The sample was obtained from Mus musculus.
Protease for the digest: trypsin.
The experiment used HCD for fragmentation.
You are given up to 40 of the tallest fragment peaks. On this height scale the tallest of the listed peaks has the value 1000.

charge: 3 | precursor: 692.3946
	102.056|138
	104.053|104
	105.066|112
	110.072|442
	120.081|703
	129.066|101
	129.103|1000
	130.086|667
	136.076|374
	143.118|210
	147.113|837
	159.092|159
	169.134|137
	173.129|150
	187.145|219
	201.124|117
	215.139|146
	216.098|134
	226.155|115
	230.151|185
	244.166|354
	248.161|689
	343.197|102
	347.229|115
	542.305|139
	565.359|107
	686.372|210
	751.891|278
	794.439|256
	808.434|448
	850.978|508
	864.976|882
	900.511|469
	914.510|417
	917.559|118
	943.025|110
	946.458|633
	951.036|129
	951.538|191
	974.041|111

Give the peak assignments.
129.103 y(1)-H2O, 864.976 b(16)(2+), 147.113 y(1), 248.161 y(2), 130.086 y(1)-NH3, 946.458 b(9), 900.511 y(17)-H2O(2+), 808.434 b(15)(2+), 914.510 b(17)(2+), 751.891 b(14)(2+), 686.372 b(13)(2+), 951.538 y(18)-H2O(2+)+i, 230.151 y(2)-H2O, 173.129 VT-CO internal, 542.305 b(5), 951.036 y(18)-H2O(2+), 917.559 y(8), 201.124 VT internal, 347.229 y(3), 565.359 y(10)(2+), 104.053 imm M

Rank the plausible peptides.
RTQGVSTTDLVGRMLLVTK (confidence 99%)

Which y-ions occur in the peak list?
y1, y2, y3, y8 and y10.

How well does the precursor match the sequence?
The mass error is +2.5 ppm, as the calculated m/z is 692.3929.